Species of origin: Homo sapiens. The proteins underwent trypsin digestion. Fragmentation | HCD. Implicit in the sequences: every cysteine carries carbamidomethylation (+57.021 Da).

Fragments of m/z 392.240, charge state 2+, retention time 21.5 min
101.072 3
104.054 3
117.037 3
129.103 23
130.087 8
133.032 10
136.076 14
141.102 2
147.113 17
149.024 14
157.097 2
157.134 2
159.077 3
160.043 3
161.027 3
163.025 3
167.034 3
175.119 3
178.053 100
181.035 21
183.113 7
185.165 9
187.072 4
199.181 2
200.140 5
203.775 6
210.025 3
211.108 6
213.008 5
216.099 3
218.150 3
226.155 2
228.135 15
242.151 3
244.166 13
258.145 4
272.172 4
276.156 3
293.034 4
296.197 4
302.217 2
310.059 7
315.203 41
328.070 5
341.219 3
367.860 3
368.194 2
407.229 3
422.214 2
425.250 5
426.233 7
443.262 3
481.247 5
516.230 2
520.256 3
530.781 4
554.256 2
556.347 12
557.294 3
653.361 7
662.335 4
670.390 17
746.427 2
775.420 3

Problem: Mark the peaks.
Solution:
y1	147.113
y2	218.150
y3	315.203
y4	443.262
y5	556.347
y6	670.390
b2	228.135
b3	341.219
y1-H2O	129.103
y1-NH3	130.087
y4-H2O	425.250
y4-NH3	426.233
y6-NH3	653.361
b2-NH3	211.108
a2	200.140
immonium Q	101.072

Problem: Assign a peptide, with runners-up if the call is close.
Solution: {"LNIQPAK": "99%"}

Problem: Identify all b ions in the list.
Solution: b2 and b3.

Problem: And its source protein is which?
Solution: Nuclear receptor coactivator 1 (NCOA1, Q15788), residues 573 to 579.

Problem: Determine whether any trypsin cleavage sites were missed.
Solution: Zero.